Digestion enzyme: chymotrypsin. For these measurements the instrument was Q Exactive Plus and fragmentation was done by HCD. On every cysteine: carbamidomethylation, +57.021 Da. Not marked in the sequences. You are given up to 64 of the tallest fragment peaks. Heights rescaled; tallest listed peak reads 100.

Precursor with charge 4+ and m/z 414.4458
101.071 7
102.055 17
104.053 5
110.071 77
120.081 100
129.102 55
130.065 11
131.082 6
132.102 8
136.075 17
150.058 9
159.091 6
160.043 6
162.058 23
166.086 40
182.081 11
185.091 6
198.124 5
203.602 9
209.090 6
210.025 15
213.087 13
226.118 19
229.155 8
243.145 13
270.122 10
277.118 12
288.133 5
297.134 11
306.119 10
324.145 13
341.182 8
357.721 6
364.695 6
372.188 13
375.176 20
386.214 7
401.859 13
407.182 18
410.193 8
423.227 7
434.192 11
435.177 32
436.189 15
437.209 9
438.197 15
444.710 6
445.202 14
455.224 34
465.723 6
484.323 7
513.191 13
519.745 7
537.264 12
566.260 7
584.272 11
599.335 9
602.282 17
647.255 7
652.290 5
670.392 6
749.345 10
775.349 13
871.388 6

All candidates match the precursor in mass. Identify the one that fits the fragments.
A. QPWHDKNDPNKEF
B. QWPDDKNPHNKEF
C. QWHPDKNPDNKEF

QWHPDKNPDNKEF, candidate C.

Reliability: 0.99
Annotated peaks:
166.086 y1
423.227 y3
537.264 y4
652.290 y5
749.345 y6
375.176 y6^2
602.282 y10^2
401.859 y10^3
277.118 y2-H2O
203.602 y3-NH3^2
297.134 b2-H2O
434.192 b3-H2O
435.177 b3-NH3
647.255 b5-NH3
775.349 b6-NH3
444.710 b7-H2O^2
445.202 b7-NH3^2
101.071 a1
410.193 prec-NH3^4
185.091 int PD-CO
213.087 int PD
243.145 int KN
324.145 int WH
341.182 int PDK
372.188 int NKE
455.224 int PDKN
102.055 imm. E
110.071 imm. H
120.081 imm. F
159.091 imm. W